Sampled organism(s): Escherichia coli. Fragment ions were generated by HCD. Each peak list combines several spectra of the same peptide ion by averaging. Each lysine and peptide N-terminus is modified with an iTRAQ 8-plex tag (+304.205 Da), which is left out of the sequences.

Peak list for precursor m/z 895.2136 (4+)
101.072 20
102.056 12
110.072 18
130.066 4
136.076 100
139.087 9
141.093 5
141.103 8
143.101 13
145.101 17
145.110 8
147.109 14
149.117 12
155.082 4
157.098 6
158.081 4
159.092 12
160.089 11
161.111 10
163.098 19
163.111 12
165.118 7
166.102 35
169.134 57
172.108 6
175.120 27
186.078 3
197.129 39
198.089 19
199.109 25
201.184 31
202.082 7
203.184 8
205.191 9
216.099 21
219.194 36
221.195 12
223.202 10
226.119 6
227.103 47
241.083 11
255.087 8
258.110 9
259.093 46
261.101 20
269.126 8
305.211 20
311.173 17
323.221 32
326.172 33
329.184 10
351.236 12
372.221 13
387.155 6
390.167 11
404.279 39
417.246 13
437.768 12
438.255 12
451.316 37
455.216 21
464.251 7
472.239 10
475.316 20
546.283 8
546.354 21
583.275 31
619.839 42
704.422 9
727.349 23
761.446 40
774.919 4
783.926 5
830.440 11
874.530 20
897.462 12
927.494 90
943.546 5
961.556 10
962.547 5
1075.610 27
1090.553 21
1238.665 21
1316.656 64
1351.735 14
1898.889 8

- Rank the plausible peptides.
  VAAGTGISNYINTIPVEEQPEYPGNLELER (0.99)

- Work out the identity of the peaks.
  136.076 → imm(Y)
927.494 → y8
1316.656 → y11
761.446 → b6
404.279 → b1
326.172 → internal PVE
583.275 → internal PVEEQ
175.120 → y1
1075.610 → b9
1238.665 → b10
1090.553 → y9
546.354 → b3
216.099 → internal GTG
455.216 → internal PVEE
101.072 → imm(Q)
874.530 → b7
475.316 → b2
305.211 → tag ion
198.089 → internal GTG-H2O
311.173 → internal INT-H2O
1351.735 → b11
417.246 → y3
102.056 → imm(E)
830.440 → y7
390.167 → internal PEY
329.184 → internal INT
961.556 → b8
704.422 → b5
269.126 → internal PGN
1898.889 → y16
546.283 → y4
464.251 → y8 2+
387.155 → internal EEQ
962.547 → b8 13C
943.546 → b8-H2O

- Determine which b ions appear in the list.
  b1, b2, b3, b5, b6, b7, b8, b9, b10 and b11.